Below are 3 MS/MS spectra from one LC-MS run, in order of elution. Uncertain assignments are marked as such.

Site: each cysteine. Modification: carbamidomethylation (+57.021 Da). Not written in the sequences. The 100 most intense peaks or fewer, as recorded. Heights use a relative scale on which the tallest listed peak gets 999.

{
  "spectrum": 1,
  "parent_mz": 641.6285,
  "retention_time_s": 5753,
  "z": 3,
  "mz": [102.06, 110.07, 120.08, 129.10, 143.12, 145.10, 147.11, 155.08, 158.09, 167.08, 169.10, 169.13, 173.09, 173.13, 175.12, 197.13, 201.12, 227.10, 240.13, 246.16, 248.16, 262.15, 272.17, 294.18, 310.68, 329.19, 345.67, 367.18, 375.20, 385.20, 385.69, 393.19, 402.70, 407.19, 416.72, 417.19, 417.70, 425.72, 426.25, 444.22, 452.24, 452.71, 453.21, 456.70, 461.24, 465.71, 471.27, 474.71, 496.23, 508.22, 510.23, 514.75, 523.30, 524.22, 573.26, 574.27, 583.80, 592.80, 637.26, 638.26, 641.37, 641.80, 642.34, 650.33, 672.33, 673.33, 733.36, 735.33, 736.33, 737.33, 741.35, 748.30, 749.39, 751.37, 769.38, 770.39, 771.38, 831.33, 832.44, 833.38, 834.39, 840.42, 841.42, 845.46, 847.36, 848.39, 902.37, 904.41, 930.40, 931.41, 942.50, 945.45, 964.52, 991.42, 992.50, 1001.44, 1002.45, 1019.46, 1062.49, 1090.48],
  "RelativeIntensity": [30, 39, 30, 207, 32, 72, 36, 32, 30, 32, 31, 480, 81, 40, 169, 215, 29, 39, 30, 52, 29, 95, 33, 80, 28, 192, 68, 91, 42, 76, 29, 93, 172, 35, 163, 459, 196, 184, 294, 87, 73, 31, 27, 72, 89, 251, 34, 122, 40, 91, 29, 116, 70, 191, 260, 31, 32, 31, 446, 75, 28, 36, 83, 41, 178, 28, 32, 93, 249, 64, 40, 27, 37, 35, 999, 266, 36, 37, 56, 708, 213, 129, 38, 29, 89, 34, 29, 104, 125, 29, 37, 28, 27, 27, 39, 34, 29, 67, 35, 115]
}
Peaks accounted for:
175.12: y1+ +R
246.16: y2+ +A
393.19: y3+ +M(ox)
508.22: y4+ +D
637.26: y5+ +E
736.33: y6+ +V
833.38: y7+ +P
417.19: y7++
904.41: y8+ +A
452.71: y8++
201.12: b2+ +VT
524.22: b4+ +RS(ph)
847.36: b7+ +PPE
474.71: b8++ +T
1019.46: b9+ +A
510.23: b9++
1090.48: b10+ +A
158.09: y1-NH3+
329.19: y3-CH4SO+
444.22: y4-CH4SO+
573.26: y5-CH4SO+
672.33: y6-CH4SO+
769.38: y7-CH4SO+
385.20: y7-CH4SO++
840.42: y8-CH4SO+
426.25: b4-H3PO4+
523.30: b5-H3PO4+
262.15: b5-H3PO4++
310.68: b6-H3PO4++
749.39: b7-H3PO4+
375.20: b7-H3PO4++
930.40: b8-H2O+
425.72: b8-H3PO4++
465.71: b8-H2O++
1001.44: b9-H2O+
461.24: b9-H3PO4++
173.13: a2+
145.10: int TA-CO
155.08: int TA-H2O
169.10: int AP
169.13: int PV-CO
173.09: int TA
197.13: int PV
227.10: int PE
240.13: int AAP
102.06: immonium E
417.70: y7++ isotope
453.21: y8++ isotope
638.26: y5+ isotope
673.33: y6-CH4SO+ isotope
737.33: y6+ isotope
770.39: y7-CH4SO+ isotope
834.39: y7+ isotope
931.41: b8-H2O+ isotope
1002.45: b9-H2O+ isotope
Call: VTRS(ph)PPETAAPVEDM(ox)AR
Estimated confidence: 98%
Mass error: +1.7 ppm
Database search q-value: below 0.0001
Neutral mass: 1921.864 Da
Order not shown by the fragments: V1-T2, R3-S4, P5-E7

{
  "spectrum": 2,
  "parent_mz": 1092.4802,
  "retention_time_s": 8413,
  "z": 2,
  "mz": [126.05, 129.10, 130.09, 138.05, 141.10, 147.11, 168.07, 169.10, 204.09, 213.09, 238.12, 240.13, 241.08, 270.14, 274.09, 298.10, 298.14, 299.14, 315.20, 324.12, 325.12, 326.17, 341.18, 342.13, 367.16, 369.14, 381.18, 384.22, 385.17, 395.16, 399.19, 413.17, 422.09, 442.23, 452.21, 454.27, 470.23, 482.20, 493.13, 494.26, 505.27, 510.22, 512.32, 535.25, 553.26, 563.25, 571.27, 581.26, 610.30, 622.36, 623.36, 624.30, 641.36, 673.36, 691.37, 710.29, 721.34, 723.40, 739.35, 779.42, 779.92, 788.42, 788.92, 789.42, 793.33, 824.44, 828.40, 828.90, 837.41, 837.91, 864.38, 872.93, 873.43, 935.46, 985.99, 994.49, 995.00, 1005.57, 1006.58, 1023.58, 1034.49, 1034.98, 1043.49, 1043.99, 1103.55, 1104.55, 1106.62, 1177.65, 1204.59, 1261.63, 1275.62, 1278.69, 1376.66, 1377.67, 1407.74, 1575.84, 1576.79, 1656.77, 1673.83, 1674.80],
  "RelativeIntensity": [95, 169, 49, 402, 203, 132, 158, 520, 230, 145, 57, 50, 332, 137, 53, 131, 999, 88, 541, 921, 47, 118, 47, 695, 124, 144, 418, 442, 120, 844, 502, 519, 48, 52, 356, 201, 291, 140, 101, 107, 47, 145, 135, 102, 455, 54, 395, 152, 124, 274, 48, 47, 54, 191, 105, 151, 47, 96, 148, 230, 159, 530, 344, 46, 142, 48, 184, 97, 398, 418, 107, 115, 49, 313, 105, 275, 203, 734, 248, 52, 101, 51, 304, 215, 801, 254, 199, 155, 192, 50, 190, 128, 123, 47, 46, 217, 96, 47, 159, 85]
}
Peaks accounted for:
147.11: y1+ +K
315.20: y3+ +PA
482.20: y4+ +S(ph)
610.30: y5+ +K
739.35: y6+ +E
935.46: y8+ +PV
1103.55: y10+ +PA
1204.59: y11+ +T
1275.62: y12+ +A
1376.66: y13+ +T
1576.79: y15+ +AE
1673.83: y16+ +P
837.41: y16++
872.93: y17++ +A
129.10: y1-H2O+
130.09: y1-NH3+
384.22: y4-H3PO4+
512.32: y5-H3PO4+
641.36: y6-H3PO4+
721.34: y6-H2O+
1005.57: y10-H3PO4+
1106.62: y11-H3PO4+
1177.65: y12-H3PO4+
1278.69: y13-H3PO4+
1407.74: y14-H3PO4+
1575.84: y16-H3PO4+
1656.77: y16-NH3+
788.42: y16-H3PO4++
828.40: y16-H2O++
241.08: b2-H3PO4+
342.13: b3-H3PO4+
422.09: b3-H2O+
413.17: b4-H3PO4+
493.13: b4-H2O+
510.22: b5-H3PO4+
581.26: b6-H3PO4+
710.29: b7-H3PO4+
1043.49: precursor-H3PO4++
141.10: int AP-CO
169.10: int AP
240.13: int APA
270.14: int TAP
298.14: int PAE
326.17: int PVE
341.18: int TAPA
399.19: int ETAP
454.27: int PVEK
470.23: int PAETA
494.26: int PAPVE
571.27: int PAETAT
622.36: int PAPVEK
299.14: int PAE isotope
623.36: int PAPVEK isotope
788.92: y16-H3PO4++ isotope
789.42: y16-H3PO4++ 2nd isotope
828.90: y16-H2O++ isotope
837.91: y16++ isotope
873.43: y17++ isotope
1006.58: y10-H3PO4+ isotope
1043.99: precursor-H3PO4++ isotope
1104.55: y10+ isotope
1377.67: y13+ isotope
Call: (ac)-S(ph)ETAPAETATPAPVEKS(ph)PAK
Estimated confidence: 90%
Runners-up: (ac)-SET(ph)APAETATPAPVEKS(ph)PAK (confidence 5%)
The peaks do not settle the modification site.
Mass error: +1.0 ppm
Protein's organism: Homo sapiens
Neutral mass: 2182.946 Da
Order not shown by the fragments: S1-T3, A6-E7, P11-A12, P13-V14, P18-A19

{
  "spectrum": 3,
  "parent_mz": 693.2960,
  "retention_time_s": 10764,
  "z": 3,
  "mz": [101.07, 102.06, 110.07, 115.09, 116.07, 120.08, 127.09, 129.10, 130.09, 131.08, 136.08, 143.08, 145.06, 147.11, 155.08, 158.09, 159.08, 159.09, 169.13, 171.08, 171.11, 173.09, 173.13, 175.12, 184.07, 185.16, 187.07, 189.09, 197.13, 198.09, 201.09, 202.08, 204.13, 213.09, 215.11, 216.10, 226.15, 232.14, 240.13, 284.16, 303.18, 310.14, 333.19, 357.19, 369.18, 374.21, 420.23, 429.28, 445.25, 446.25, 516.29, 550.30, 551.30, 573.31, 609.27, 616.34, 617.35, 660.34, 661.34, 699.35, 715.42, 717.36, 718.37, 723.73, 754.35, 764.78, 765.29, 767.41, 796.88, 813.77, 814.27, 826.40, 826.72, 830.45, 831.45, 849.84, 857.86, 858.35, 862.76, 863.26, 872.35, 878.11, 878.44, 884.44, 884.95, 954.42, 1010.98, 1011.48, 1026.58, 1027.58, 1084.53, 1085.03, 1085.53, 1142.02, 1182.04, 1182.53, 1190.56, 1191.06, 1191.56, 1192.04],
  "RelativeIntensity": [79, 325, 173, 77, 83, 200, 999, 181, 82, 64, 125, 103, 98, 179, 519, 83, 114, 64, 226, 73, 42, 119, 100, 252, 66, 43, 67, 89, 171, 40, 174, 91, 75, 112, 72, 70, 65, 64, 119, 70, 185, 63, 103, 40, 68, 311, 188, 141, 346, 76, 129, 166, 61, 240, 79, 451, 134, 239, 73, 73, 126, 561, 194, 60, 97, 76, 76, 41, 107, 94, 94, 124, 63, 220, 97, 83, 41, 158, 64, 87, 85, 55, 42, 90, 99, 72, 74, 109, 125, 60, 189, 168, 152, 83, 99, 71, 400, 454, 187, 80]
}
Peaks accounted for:
147.11: y1+ +K
204.13: y2+ +G
429.28: y4+ +PK
754.35: y7+ +ASS(ph)
954.42: y9+ +AE
159.08: b2+ +AS
129.10: y1-H2O+
130.09: y1-NH3+
826.40: b9-H3PO4+
131.08: a2+
102.06: immonium E
Call: ASLGS(ph)LEGEAEAEASS(ph)PKGK
Estimated confidence: 60%
Runners-up: ASLGS(ph)LEGEAEAEAS(ph)SPKGK (confidence 20%); AS(ph)LGSLEGEAEAEASS(ph)PKGK (confidence 5%)
The peaks do not settle the modification site.
Protein's organism: Homo sapiens
Neutral mass: 2076.866 Da

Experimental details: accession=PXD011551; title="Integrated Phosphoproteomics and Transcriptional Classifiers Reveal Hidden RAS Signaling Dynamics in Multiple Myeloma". Sample from Homo sapiens. Sample conditions: health: multiple myeloma; strain: AMO-1; extract: phosphopeptide enrichment (Fe3+-IMAC). Proteins were cut into peptides with trypsin. Precursors were fragmented using HCD; instrument: Q Exactive Plus.